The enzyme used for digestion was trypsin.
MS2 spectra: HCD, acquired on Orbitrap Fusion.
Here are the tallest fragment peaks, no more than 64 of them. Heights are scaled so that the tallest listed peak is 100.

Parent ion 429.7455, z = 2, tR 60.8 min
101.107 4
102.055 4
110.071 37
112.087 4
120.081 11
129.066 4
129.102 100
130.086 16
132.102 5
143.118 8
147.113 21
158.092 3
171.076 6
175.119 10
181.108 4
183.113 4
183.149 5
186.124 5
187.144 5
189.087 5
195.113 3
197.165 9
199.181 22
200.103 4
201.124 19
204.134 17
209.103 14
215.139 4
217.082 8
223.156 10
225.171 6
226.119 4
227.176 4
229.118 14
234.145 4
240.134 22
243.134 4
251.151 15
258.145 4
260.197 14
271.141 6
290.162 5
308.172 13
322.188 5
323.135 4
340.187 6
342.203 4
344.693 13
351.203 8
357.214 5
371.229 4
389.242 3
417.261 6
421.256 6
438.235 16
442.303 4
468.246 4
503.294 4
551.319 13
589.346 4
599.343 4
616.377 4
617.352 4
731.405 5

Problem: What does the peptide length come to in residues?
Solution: It contains 8 residues.

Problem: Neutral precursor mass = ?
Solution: Take the m/z, subtract 1.00728, multiply what remains by 2, and you get 857.476 Da.

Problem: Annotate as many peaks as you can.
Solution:
- 129.102: y1-18
- 110.071: H immonium
- 147.113: y1
- 204.134: y2
- 438.235: y4
- 130.086: y1-17
- 308.172: b3
- 344.693: y6(2+)
- 551.319: y5
- 120.081: F immonium
- 143.118: a2
- 351.203: y3
- 421.256: b4
- 290.162: b3-18
- 322.188: AHL internal
- 186.124: y2-18
- 101.107: K immonium

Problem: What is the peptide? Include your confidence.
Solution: VAHLSFGK
Match confidence: 99%

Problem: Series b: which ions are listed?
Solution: b3 and b4.

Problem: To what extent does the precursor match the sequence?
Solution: Compared with the calculated m/z (429.7452), the error amounts to +0.6 ppm.

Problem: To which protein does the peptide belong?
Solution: Formiminotransferase-cyclodeaminase (HMPREF0397_0587, D5RBK2), residues 42 to 49.